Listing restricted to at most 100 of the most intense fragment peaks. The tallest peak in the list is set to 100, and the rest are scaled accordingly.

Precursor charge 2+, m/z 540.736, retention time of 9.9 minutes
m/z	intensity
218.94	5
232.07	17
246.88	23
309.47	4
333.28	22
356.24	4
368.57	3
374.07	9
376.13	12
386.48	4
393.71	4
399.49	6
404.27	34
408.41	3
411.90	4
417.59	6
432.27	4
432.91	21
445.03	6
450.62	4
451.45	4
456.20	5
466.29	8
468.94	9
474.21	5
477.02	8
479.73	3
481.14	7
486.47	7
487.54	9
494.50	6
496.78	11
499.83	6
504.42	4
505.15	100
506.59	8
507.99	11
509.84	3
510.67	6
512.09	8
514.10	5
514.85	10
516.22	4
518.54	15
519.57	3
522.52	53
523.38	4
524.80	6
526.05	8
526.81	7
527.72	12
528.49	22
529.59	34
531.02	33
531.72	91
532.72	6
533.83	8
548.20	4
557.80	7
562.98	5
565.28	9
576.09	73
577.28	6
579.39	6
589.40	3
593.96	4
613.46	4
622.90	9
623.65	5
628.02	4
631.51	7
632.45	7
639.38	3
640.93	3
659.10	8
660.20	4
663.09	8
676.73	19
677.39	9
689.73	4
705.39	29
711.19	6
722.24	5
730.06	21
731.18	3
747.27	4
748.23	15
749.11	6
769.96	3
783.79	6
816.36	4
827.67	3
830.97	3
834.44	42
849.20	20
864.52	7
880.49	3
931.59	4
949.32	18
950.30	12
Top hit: MDEEATATGR 99%
Molecular formula: C41H69N13O19S
Matched intensity: 46%
Bonds covered: 6 of 9
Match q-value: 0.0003
Protein: XRE family transcriptional regulator (Amuc_0572, B2UPD2)
Location: 1-10
Taxon: Akkermansia muciniphila
Neutral mass: 1079.457 Da
Labelled peaks: 218.94 a2+ | 232.07 y2+ | 246.88 b2+ | 333.28 y3+ | 376.13 b3+ | 404.27 y4+ | 477.02 a4+ | 505.15 y5+ or b4+ | 531.72 p-H2O++ | 576.09 y6+ or b5+ | 659.10 b6-H2O+ | 660.20 b6-H2O+ M+1 | 705.39 y7+ | 748.23 b7+ | 749.11 b7+ M+1 | 816.36 y8-H2O+ | 834.44 y8+ | 849.20 b8+ | 949.32 y9+ | 950.30 y9+ M+1

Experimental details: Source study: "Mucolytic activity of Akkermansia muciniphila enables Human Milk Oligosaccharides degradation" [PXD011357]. Species: Akkermansia muciniphila ATCC BAA-835. Sample details: strain: Muc T (ATCC BAA-835); material: cells; genotype: wild type; medium: basal medium with 0.5% purified mucin; time: 15 h. Digestion: trypsin. Acquisition details: instrument LTQ Orbitrap, fragmentation CID. Fragment tolerance: 0.5 m/z.